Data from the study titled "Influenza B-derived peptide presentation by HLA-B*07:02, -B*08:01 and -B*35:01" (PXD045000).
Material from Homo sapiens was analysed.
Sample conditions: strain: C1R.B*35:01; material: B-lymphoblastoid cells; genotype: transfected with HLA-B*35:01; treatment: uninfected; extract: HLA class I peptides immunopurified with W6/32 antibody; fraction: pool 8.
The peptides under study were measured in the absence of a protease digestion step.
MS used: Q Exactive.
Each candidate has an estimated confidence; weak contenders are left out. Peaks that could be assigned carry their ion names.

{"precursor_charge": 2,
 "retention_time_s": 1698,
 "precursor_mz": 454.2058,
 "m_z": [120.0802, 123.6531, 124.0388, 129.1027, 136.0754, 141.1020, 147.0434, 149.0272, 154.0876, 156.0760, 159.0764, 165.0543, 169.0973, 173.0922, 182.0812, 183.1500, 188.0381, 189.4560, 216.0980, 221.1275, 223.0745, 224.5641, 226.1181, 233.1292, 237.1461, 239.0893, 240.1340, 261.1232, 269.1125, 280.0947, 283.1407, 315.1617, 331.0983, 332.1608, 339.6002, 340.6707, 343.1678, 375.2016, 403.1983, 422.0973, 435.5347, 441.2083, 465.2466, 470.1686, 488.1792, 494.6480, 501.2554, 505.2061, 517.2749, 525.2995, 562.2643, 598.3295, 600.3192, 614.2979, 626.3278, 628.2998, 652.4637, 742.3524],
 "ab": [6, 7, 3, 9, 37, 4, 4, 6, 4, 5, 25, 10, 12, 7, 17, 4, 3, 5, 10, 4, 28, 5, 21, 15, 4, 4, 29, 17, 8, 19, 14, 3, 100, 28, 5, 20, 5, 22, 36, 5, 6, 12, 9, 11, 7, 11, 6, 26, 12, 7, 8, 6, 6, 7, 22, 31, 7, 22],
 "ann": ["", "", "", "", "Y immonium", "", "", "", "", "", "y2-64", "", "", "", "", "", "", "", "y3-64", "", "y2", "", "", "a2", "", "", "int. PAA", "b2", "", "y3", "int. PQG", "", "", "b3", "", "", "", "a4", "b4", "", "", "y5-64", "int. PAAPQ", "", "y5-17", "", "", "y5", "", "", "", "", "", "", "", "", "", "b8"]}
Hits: {"YPAAPQGGM[Oxidation]": 0.99}
Modifications: oxidation on M9; Mass error: +7.1 ppm; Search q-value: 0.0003; Protein's organism: Homo sapiens; Neutral mass: 906.397 Da